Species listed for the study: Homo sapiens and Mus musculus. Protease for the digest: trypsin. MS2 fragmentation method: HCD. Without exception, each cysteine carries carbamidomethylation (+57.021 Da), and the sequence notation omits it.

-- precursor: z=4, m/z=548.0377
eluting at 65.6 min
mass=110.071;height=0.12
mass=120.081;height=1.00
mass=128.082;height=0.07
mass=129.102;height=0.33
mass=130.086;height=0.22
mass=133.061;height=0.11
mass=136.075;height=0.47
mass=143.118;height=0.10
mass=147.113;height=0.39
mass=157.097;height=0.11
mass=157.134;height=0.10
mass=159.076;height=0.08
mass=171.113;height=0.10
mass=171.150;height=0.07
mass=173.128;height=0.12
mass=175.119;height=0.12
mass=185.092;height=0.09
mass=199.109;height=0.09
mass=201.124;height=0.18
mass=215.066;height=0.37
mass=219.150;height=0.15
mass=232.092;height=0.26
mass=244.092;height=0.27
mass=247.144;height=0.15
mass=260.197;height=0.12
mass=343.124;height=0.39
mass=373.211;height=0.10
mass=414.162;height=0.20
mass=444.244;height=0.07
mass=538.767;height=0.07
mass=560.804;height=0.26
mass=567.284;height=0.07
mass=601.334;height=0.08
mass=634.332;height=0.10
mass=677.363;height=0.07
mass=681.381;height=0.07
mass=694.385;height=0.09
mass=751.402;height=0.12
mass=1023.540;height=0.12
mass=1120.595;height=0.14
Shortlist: {"VFVPTGYSAFPSEILHAPEK": "90%"}
Formula: C104H153N23O29 | Monoisotopic mass: 2188.1205 Da | Matched intensity: 60% | Backbone bonds with an ion: 9 of 19 | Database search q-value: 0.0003 | Source protein: Epoxide hydrolase 1 (Ephx1, Q9D379) | Protein's organism: Mus musculus | Neutral mass: 2188.122 Da | Residues whose order the peaks leave open: V1-F2, V3-G6, Y7-A9, S12-I14, L15-H16, P18-E19
Identified fragments:
mass=110.071;height=0.12 = Imm-H
mass=120.081;height=1.00 = Imm-F
mass=128.082;height=0.07 = none
mass=129.102;height=0.33 = y1-H2O
mass=130.086;height=0.22 = y1-NH3
mass=133.061;height=0.11 = none
mass=136.075;height=0.47 = Imm-Y
mass=143.118;height=0.10 = none
mass=147.113;height=0.39 = y1
mass=157.097;height=0.11 = int. PS-CO
mass=157.134;height=0.10 = none
mass=159.076;height=0.08 = int. TG
mass=171.113;height=0.10 = int. PT-CO
mass=171.150;height=0.07 = none
mass=173.128;height=0.12 = none
mass=175.119;height=0.12 = none
mass=185.092;height=0.09 = int. PS
mass=199.109;height=0.09 = int. PT
mass=201.124;height=0.18 = none
mass=215.066;height=0.37 = none
mass=219.150;height=0.15 = a2
mass=232.092;height=0.26 = none
mass=244.092;height=0.27 = none
mass=247.144;height=0.15 = b2
mass=260.197;height=0.12 = none
mass=343.124;height=0.39 = none
mass=373.211;height=0.10 = y3
mass=414.162;height=0.20 = none
mass=444.244;height=0.07 = y4
mass=538.767;height=0.07 = none
mass=560.804;height=0.26 = y10²⁺
mass=567.284;height=0.07 = none
mass=601.334;height=0.08 = b6
mass=634.332;height=0.10 = y11²⁺
mass=677.363;height=0.07 = y6-NH3
mass=681.381;height=0.07 = none
mass=694.385;height=0.09 = y6
mass=751.402;height=0.12 = none
mass=1023.540;height=0.12 = y9
mass=1120.595;height=0.14 = y10